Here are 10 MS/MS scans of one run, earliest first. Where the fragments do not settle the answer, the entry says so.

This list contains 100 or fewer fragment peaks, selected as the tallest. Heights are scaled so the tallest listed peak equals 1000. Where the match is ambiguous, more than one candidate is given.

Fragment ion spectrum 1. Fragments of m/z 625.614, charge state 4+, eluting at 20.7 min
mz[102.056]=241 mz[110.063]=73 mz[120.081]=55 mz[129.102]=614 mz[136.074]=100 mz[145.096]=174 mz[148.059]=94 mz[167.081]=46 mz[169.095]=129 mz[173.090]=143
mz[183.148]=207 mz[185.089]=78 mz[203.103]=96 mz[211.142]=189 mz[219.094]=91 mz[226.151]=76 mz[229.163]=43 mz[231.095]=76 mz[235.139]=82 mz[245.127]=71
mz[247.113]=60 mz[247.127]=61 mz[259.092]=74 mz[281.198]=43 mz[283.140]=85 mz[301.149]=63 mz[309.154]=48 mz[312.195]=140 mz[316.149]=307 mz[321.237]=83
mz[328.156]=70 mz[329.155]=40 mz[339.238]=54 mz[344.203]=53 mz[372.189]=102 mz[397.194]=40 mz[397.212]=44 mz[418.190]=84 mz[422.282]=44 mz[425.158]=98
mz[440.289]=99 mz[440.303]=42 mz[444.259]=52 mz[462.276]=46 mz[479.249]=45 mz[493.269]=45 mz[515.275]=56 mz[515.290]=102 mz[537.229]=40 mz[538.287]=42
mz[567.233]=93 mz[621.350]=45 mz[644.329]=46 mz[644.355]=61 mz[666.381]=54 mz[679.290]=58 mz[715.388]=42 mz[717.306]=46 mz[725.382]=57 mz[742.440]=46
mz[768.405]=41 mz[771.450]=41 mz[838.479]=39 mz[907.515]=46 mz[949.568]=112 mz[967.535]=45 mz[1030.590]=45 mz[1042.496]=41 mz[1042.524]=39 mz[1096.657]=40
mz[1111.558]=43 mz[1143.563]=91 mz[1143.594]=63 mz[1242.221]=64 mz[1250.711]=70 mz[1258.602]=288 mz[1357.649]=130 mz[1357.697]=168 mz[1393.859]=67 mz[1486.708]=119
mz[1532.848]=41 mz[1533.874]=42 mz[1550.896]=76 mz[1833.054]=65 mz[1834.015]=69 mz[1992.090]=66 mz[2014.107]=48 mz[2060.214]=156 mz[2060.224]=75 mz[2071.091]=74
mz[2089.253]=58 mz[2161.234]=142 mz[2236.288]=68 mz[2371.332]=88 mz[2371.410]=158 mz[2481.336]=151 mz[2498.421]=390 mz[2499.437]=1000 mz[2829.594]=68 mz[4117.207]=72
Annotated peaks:
- y1, 148.059
- y2, 247.127
- y4, 538.287
- y8, 949.568
- y16, 1834.015
- y18, 2060.214
- y18²⁺, 1030.590
- y19, 2161.234
- y21, 2371.332
- b2, 226.151
- b3, 339.238
- b4, 440.289
- b6, 666.381
- b8, 838.479
- b9, 967.535
- b14, 1550.896
- b3-H2O, 321.237
- b4-H2O, 422.282
- b14-H2O, 1532.848
- b14-NH3, 1533.874
- b20-NH3, 2236.288
- p-NH3⁴⁺, 621.350
- p, 2499.437
- immonium E, 102.056
- immonium Y, 136.074
Possible peptides:
1. KPITPETAEKLARDLKAVKYVE (confidence 99%)
Chemical formula: C113H191N29O34; Theoretical neutral mass: 2498.4108 Da; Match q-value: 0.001; Taxon: Homo sapiens; Order not fixed by the main ion series: P5-E6, T7-A8, K10-D14, L15-V18, K19-Y20

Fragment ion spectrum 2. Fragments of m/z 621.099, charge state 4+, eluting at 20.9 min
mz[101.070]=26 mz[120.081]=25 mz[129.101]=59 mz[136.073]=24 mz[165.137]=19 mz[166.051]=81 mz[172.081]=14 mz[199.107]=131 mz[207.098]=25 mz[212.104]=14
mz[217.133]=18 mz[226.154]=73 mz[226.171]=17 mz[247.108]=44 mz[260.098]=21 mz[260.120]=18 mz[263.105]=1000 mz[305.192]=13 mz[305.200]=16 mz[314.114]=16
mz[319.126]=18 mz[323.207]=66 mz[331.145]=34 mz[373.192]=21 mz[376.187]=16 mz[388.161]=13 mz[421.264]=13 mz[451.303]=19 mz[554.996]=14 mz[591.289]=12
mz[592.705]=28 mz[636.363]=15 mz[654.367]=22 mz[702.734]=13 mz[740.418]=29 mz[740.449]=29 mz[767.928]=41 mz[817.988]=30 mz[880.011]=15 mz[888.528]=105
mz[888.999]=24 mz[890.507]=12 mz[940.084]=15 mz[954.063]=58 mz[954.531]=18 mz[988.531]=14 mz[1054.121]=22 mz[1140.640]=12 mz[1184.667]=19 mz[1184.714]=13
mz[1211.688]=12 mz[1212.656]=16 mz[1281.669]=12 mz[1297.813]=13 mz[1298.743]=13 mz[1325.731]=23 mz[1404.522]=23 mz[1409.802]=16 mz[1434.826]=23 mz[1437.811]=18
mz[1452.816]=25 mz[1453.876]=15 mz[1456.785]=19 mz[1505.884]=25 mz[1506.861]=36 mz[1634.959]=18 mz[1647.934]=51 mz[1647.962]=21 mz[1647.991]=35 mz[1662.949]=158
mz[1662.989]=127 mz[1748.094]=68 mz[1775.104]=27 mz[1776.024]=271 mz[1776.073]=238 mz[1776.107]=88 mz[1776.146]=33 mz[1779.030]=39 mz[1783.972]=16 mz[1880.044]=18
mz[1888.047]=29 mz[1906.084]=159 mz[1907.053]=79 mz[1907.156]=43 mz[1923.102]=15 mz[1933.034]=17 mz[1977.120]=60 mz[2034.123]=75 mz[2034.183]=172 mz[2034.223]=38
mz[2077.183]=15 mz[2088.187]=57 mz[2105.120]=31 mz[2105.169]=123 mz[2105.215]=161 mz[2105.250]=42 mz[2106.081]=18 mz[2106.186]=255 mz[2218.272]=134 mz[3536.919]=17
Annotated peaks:
- y1, 166.051
- y2, 263.105
- y3, 376.187
- b2, 226.154
- b3, 323.207
- b4, 451.303
- b13, 1452.816
- b15, 1662.949
- b15³⁺, 554.996
- b16, 1776.024
- b16²⁺, 888.528
- b16³⁺, 592.705
- b17, 1907.053
- b17²⁺, 954.063
- b17³⁺, 636.363
- b19, 2106.186
- b19³⁺, 702.734
- b20³⁺, 740.418
- y2-CH4SO, 199.107
- b3-H2O, 305.200
- b13-H2O, 1434.826
- b16-NH3²⁺, 880.011
- b19-H2O, 2088.187
- a15, 1634.959
- int(MQA), 331.145
- int(LMQ), 373.192
- int(PLLMQA), 654.367
- immonium Q, 101.070
Possible peptides:
1. KPPKPVSKMRMATPLLMQALPM(+15.99) (confidence 90%)
Chemical formula: C110H193N29O27S4; Theoretical neutral mass: 2480.3504 Da; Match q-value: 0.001; Taxon: Homo sapiens; Order not fixed by the main ion series: K1-P2, P5-T13, P14-L15, Q18-A19

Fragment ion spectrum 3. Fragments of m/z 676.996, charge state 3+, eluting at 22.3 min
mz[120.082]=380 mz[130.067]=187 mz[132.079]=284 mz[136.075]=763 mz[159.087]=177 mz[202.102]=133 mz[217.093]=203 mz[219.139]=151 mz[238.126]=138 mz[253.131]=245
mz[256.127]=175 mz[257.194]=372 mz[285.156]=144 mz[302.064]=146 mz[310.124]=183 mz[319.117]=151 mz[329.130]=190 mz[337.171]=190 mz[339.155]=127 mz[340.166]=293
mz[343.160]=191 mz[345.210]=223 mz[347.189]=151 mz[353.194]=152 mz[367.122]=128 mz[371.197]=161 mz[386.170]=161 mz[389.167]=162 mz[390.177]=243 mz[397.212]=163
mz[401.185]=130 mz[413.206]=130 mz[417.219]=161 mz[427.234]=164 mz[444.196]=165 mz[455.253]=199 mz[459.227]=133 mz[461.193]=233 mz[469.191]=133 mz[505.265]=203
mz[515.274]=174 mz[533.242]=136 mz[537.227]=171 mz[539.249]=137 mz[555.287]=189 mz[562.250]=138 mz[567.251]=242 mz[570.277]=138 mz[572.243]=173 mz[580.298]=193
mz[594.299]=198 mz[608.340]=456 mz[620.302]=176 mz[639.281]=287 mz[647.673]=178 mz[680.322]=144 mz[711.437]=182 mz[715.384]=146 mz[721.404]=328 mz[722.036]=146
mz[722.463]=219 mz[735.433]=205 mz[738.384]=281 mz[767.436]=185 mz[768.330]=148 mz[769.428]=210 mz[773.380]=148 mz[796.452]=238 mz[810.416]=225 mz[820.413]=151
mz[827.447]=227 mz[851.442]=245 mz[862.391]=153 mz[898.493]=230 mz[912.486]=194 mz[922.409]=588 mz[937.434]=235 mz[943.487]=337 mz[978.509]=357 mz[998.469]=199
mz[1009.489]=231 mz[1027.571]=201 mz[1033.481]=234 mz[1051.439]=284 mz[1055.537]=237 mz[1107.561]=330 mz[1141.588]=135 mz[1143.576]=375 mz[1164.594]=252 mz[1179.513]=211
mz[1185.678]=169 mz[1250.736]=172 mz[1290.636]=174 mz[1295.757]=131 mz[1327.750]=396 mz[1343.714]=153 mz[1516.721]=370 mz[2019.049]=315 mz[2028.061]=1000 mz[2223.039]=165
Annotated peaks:
- y4, 639.281
- y5, 768.330
- y7, 922.409
- y8, 1051.439
- y9, 1179.513
- b5, 608.340
- b6, 721.404
- b8, 978.509
- b9, 1107.561
- b10, 1164.594
- b7-NH3²⁺, 417.219
- immonium Y, 136.075
Possible peptides:
1. PRAPWIEQEGPEYWDR (confidence 99%)
Chemical formula: C93H129N25O27; Theoretical neutral mass: 2027.9490 Da; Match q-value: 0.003; Taxon: Homo sapiens; Order not fixed by the main ion series: P1-W5, Y13-R16

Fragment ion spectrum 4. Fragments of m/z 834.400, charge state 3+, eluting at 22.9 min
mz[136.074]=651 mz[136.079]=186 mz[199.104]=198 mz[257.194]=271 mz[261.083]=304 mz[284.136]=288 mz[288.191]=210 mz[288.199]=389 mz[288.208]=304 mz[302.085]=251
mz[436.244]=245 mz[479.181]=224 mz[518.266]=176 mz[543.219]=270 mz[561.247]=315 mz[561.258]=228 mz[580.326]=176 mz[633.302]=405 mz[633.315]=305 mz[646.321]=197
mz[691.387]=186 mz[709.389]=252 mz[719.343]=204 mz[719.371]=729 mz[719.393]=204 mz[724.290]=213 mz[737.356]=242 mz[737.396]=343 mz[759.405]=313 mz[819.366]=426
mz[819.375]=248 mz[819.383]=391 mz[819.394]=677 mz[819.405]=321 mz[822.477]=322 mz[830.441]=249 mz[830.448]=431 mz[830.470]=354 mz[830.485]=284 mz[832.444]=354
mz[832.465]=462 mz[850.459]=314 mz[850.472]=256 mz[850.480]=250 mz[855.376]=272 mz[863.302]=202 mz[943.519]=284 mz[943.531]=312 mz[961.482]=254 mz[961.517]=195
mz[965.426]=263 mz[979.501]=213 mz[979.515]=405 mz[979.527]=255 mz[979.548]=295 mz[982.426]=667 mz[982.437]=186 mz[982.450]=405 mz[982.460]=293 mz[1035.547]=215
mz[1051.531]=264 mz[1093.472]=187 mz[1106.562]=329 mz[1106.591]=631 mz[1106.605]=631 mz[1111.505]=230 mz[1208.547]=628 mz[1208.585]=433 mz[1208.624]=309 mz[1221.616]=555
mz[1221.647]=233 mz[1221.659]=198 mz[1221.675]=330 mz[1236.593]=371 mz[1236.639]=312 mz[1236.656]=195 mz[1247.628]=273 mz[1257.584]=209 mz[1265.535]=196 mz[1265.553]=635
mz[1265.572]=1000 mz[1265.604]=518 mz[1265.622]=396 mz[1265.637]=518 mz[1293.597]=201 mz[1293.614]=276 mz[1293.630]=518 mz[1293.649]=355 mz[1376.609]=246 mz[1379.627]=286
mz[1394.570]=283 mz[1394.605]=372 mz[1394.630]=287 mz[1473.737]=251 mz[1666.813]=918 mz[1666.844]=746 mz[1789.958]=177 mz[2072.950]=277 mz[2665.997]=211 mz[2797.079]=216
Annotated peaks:
- y4, 518.266
- y5, 633.302
- y6, 819.375
- y7, 982.437
- y8, 1111.505
- y9, 1208.547
- y10, 1265.553
- y11, 1394.605
- b6, 737.356
- b7, 850.459
- b8, 979.501
- b10, 1236.593
- b11, 1293.630
- y7-NH3, 965.426
- y8-H2O, 1093.472
- y11-H2O, 1376.609
- b4-H2O, 436.244
- b6-H2O, 719.371
- b7-H2O, 832.444
- b8-H2O, 961.482
- a2, 199.104
- a6, 709.389
- a10, 1208.624
- a11, 1265.622
- immonium Y, 136.074
Possible peptides:
1. EPRAPWIEQEGPEYWDRNTQ (confidence 99%)
Chemical formula: C111H157N31O36; Theoretical neutral mass: 2500.1408 Da; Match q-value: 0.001; Taxon: Homo sapiens; Order not fixed by the main ion series: E1-W6, R17-Q20

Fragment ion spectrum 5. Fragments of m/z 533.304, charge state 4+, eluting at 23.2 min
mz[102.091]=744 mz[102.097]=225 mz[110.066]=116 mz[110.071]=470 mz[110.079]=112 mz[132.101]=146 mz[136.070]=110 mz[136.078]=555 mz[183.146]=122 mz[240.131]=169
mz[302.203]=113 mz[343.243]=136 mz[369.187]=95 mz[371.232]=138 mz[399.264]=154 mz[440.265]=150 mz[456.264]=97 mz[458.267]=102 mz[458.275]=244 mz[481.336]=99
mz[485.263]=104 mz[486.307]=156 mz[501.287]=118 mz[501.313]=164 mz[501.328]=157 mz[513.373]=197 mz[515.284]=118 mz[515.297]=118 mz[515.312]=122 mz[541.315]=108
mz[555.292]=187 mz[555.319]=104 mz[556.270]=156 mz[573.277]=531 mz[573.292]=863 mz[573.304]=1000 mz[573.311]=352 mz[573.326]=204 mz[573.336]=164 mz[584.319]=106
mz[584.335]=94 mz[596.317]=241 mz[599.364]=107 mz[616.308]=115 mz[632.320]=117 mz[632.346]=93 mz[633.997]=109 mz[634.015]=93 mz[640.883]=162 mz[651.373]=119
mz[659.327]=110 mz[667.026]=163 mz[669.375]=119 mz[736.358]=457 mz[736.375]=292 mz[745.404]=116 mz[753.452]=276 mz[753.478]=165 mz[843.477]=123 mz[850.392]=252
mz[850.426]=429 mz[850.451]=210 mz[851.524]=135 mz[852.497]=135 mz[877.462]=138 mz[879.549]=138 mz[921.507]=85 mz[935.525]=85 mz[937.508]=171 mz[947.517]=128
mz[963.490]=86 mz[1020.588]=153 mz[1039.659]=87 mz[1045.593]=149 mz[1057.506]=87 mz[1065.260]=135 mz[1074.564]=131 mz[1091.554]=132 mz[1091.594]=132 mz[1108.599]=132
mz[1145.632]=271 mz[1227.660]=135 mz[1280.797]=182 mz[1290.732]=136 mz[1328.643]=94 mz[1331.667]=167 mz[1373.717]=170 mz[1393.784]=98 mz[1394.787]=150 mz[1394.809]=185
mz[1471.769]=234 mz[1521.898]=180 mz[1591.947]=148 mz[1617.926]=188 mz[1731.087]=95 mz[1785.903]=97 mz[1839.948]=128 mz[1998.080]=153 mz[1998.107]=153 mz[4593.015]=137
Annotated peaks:
- y1, 132.101
- y8²⁺, 456.264
- y10²⁺, 584.335
- y11, 1280.797
- y11²⁺, 640.883
- y12, 1394.809
- b3, 371.232
- b4, 458.275
- b5, 573.304
- b6, 736.358
- b7, 850.392
- b8, 963.490
- b9, 1091.554
- b15³⁺, 596.317
- b16³⁺, 633.997
- b17³⁺, 667.026
- y11-NH3²⁺, 632.346
- b4-H2O, 440.265
- b5-H2O, 555.292
- b5-NH3, 556.270
- b9-NH3, 1074.564
- b11-NH3, 1331.667
- a3, 343.243
- immonium H, 110.071
- immonium Y, 136.078
Possible peptides:
1. RTLSDYNIQKESTLHLVL (confidence 99%)
Chemical formula: C94H156N26O30; Theoretical neutral mass: 2129.1481 Da; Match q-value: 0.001; Order not fixed by the main ion series: R1-L3, E11-H15

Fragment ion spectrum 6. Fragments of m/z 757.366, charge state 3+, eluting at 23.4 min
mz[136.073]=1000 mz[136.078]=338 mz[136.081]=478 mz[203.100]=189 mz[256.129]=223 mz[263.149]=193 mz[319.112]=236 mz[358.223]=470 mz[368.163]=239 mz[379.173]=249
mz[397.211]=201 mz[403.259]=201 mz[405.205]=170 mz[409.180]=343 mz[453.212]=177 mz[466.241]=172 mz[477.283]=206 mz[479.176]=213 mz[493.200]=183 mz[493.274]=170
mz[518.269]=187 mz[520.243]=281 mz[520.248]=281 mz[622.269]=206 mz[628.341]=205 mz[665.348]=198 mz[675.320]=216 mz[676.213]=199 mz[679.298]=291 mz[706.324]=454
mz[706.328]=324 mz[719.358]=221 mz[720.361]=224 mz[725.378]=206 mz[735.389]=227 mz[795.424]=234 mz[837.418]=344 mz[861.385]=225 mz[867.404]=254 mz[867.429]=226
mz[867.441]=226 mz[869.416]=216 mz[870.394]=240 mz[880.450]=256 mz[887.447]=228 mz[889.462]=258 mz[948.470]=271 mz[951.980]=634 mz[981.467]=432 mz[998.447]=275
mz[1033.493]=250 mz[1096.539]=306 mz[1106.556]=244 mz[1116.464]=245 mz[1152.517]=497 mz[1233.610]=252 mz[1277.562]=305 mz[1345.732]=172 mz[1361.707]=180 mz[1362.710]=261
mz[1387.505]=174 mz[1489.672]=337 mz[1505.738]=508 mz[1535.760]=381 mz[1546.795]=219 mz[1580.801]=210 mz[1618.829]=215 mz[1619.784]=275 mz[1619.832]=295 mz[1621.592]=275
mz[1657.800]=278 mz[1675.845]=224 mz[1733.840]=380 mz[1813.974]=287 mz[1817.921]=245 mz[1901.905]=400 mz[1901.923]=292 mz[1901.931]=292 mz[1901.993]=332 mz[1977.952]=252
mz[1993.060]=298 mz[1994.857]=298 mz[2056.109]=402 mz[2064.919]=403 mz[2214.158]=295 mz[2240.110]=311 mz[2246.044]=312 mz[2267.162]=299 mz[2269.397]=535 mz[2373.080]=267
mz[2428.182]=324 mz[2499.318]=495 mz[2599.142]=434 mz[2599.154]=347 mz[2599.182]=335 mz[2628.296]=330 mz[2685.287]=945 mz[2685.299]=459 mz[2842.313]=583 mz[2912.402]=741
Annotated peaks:
- y2, 368.163
- b9, 948.470
- b11, 1233.610
- b12, 1362.710
- b14, 1619.784
- b16²⁺, 887.447
- b17²⁺, 951.980
- b18²⁺, 1033.493
- y3-H2O, 479.176
- b9-NH3²⁺, 466.241
- immonium Y, 136.078
Possible peptides:
1. SPRGEPRAPWVEQEGPEYW (confidence 90%)
Chemical formula: C103H144N28O31; Theoretical neutral mass: 2269.0552 Da; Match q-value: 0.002; Taxon: Homo sapiens; Order not fixed by the main ion series: S1-P9, W10-V11, Q13-E14, G15-P16

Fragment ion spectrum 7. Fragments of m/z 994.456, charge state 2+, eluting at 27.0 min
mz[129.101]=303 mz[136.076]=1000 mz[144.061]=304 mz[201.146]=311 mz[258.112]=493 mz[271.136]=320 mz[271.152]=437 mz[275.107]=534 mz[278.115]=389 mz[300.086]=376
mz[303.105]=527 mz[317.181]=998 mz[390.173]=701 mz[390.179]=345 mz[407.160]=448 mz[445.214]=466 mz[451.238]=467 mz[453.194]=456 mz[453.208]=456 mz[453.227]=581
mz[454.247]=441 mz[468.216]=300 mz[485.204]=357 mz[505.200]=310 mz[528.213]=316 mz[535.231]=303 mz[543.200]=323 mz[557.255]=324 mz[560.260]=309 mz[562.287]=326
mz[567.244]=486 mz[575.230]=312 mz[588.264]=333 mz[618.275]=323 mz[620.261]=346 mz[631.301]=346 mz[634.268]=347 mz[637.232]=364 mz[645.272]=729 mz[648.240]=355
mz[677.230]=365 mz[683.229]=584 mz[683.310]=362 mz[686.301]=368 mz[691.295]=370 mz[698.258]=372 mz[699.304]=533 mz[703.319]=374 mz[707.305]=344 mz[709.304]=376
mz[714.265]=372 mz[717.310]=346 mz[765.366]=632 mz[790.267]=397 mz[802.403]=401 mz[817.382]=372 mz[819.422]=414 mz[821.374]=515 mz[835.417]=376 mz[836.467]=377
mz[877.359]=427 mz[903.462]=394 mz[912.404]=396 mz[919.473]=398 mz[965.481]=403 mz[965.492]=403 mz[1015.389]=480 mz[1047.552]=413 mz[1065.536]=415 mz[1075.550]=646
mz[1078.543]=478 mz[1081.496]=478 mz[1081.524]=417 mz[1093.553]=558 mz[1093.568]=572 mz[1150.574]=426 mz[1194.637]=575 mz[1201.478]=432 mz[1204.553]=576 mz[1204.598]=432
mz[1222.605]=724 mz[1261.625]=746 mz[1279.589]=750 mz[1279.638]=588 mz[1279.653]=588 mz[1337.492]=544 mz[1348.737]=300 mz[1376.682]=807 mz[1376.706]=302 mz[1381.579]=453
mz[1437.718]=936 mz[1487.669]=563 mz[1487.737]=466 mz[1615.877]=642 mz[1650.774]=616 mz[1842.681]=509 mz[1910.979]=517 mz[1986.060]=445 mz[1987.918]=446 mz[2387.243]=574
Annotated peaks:
- y5, 709.304
- b4, 454.247
- b7, 836.467
- b8, 965.481
- b9, 1093.553
- b10, 1222.605
- b11, 1279.589
- b12, 1376.682
- y5-H2O, 691.295
- y7-H2O, 877.359
- b7-NH3, 819.422
- b9-H2O, 1075.550
- b10-H2O, 1204.553
- b11-H2O, 1261.625
- b11-H2O²⁺, 631.301
- b13-H2O, 1487.669
- b14-H2O, 1650.774
- p, 1987.918
- int(PEY), 390.173
- immonium Y, 136.076
Possible peptides:
1. EPRAPWVEQEGPEYWD (confidence 90%)
Chemical formula: C91H122N22O29; Theoretical neutral mass: 1986.8748 Da; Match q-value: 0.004; Taxon: Homo sapiens; Order not fixed by the main ion series: E1-A4, P5-V7, E13-D16

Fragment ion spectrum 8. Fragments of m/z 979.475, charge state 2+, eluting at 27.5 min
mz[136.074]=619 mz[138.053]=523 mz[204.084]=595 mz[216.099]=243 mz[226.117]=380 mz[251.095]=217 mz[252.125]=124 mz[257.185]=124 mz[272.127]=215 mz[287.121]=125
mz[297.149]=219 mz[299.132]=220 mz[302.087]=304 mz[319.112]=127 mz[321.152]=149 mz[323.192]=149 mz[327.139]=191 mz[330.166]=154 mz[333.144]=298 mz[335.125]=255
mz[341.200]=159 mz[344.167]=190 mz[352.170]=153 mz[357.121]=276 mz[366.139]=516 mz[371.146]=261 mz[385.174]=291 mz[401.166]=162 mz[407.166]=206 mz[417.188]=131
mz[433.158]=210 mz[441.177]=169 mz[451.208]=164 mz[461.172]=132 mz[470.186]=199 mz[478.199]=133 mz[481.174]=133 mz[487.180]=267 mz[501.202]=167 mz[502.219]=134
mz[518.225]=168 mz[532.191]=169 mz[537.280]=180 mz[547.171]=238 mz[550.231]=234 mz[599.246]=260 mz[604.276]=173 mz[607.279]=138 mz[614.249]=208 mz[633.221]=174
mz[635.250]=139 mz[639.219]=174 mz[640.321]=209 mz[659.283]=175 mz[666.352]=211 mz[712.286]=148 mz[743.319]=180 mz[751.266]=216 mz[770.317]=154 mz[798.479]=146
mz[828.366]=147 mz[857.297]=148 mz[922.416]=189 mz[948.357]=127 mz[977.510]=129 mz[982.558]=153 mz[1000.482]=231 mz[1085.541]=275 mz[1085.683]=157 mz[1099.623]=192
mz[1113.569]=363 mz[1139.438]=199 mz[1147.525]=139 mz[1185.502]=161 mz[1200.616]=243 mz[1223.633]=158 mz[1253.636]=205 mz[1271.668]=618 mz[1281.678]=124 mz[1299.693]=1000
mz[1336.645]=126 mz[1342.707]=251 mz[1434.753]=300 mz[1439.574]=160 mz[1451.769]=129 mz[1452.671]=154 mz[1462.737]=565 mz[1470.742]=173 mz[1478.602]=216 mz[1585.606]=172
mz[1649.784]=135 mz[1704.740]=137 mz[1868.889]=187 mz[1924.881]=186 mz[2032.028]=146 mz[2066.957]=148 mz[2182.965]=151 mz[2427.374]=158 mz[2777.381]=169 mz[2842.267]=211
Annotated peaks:
- y3, 333.144
- y5, 659.283
- y12, 1470.742
- b9, 1000.482
- b10, 1113.569
- b11, 1200.616
- b13, 1462.737
- b16, 1868.889
- y4-H2O, 478.199
- b6-NH3, 599.246
- b12-H2O, 1281.678
- a13, 1434.753
- int(YNE), 407.166
- int(YYN), 441.177
Possible peptides:
1. GDSDLQLDRISVYYNEA (confidence 99%)
Chemical formula: C84H128N22O32; Theoretical neutral mass: 1956.9065 Da; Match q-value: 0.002; Taxon: Homo sapiens; Order not fixed by the main ion series: G1-L5, Q6-R9, N15-E16

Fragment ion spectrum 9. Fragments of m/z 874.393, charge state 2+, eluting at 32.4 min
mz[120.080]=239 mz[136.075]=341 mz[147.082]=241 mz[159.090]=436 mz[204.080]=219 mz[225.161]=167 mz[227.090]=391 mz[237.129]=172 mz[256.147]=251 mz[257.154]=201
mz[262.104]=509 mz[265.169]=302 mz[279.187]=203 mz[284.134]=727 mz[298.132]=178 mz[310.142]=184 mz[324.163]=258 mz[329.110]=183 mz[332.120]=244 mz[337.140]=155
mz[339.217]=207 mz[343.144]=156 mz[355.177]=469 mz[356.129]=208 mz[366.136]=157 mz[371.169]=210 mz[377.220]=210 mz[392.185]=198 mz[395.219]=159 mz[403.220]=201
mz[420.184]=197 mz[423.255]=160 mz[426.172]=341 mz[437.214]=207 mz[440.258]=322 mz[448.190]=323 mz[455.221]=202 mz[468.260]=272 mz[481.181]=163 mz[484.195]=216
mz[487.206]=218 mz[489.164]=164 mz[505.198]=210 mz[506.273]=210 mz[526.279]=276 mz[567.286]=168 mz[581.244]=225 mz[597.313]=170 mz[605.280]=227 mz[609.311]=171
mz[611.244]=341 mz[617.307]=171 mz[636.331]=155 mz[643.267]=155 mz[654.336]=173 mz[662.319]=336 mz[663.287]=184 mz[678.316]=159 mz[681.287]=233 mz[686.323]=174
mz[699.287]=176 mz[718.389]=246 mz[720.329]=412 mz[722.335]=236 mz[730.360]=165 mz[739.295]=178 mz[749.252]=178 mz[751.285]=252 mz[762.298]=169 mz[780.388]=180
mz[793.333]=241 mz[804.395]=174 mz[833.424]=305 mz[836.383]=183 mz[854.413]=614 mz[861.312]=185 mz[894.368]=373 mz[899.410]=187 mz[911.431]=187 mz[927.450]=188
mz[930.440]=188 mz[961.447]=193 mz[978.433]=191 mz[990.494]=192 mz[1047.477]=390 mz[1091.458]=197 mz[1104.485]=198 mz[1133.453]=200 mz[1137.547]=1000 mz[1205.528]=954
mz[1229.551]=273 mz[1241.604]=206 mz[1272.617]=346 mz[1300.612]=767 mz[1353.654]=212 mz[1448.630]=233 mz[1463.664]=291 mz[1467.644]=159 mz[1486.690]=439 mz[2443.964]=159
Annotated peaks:
- y1, 147.082
- y2, 262.104
- y3, 448.190
- y4, 611.244
- y7, 894.368
- b3, 355.177
- b4, 468.260
- b5, 597.313
- b7, 854.413
- b8, 911.431
- b10, 1137.547
- b11, 1300.612
- b12, 1486.690
- y9-H2O, 1133.453
- b7-H2O, 836.383
- b9-H2O, 990.494
- a11, 1272.617
- int(PWIE), 526.279
- int(PWIEQ), 654.336
- immonium Y, 136.075
- immonium W, 159.090
Possible peptides:
1. APWIEQEGPEYWDQ (confidence 99%)
Chemical formula: C81H106N18O26; Theoretical neutral mass: 1746.7526 Da; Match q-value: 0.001; Taxon: Homo sapiens; Order not fixed by the main ion series: A1-W3, Q6-E7, P9-E10

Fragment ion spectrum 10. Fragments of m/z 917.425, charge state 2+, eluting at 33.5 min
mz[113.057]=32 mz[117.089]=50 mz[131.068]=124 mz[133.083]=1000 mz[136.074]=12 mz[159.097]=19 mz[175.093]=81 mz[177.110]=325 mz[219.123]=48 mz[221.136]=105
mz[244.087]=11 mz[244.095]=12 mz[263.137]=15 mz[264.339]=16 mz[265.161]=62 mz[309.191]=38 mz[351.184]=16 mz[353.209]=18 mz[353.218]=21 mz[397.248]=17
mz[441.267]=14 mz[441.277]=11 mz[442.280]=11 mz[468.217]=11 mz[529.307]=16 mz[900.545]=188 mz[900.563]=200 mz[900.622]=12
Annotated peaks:
- b4-H2O, 468.217
Possible peptides:
1. ELQDMINEVDADGNGTI (confidence 60%)

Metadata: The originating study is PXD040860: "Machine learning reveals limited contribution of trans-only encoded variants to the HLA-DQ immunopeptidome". Sample origin: Homo sapiens. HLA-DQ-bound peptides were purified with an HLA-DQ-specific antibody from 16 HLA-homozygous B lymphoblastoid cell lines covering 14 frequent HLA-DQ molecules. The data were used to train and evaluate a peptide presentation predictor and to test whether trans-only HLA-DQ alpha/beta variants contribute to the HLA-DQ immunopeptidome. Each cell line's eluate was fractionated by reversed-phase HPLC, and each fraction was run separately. Recorded for this sample: run type: fraction series; strain: IHW09023; material: HLA-homozygous B lymphoblastoid cells; medium: RPMI with 15% fetal bovine serum and sodium pyruvate; extract: HLA-DQ-bound peptides (SPVL3 antibody affinity eluate); fraction: RP-HPLC fraction 23. No digest: the peptides were measured without adding a protease. Data acquired on TripleTOF 5600.